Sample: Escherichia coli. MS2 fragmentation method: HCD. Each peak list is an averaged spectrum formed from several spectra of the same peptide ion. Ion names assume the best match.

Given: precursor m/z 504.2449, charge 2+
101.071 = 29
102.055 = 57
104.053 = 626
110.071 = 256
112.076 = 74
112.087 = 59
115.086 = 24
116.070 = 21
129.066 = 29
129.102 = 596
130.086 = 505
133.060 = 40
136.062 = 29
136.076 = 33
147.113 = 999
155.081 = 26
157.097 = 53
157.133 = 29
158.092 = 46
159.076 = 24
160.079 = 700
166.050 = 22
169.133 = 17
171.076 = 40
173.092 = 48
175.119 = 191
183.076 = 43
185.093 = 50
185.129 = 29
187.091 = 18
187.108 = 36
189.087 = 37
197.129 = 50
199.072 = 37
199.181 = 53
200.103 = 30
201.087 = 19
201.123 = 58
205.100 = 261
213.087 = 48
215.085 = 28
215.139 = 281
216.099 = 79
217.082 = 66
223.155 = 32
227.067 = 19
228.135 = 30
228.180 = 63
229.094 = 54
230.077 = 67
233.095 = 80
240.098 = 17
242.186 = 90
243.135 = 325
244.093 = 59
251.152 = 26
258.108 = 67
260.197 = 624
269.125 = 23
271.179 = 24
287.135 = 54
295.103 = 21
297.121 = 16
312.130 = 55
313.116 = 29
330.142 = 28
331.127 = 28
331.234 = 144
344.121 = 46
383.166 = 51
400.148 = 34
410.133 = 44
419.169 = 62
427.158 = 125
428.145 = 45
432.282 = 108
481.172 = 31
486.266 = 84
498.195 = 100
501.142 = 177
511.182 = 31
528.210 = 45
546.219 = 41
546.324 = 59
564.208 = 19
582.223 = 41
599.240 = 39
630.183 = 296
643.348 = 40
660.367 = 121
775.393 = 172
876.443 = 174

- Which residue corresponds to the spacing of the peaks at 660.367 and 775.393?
  Delta = 115.026; match: aspartate (D) (residue mass 115.027).

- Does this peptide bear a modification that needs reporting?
  No modifications to list.

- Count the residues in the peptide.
  9 amino acid residues.

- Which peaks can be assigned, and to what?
  147.113 -> y1, 260.197 -> y2, 331.234 -> y3, 432.282 -> y4, 546.324 -> y5, 660.367 -> y6, 775.393 -> y7, 876.443 -> y8, 233.095 -> b2, 129.102 -> y1-H2O, 130.086 -> y1-NH3, 242.186 -> y2-H2O, 215.085 -> b2-H2O, 205.100 -> a2, 155.081 -> internal-TA-H2O, 157.133 -> internal-AL-CO, 173.092 -> internal-TA, 185.129 -> internal-AL, 189.087 -> internal-TD-CO, 199.072 -> internal-TD-H2O, 216.099 -> internal-NT, 217.082 -> internal-TD, 229.094 -> internal-NN, 230.077 -> internal-DN, 269.125 -> internal-NTA-H2O, 287.135 -> internal-NTA, 312.130 -> internal-NNT-H2O, 313.116 -> internal-TDN-H2O, 330.142 -> internal-NNT, 331.127 -> internal-TDN, 344.121 -> internal-DNN, 104.053 -> imm M

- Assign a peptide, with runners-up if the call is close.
  MTDNNTALK
Confidence: near certain, 99%

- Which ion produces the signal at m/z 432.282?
  The peak at m/z 432.282 is y4: the last 4 residues (TALK), charge 1+.

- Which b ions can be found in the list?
  b2.

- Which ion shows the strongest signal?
  Ion: y1. m/z: 147.113. Corresponds to the last residue (K), charge 1+.

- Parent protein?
  Ferric uptake regulation protein (fur, P0A9A9), residues 1 to 9.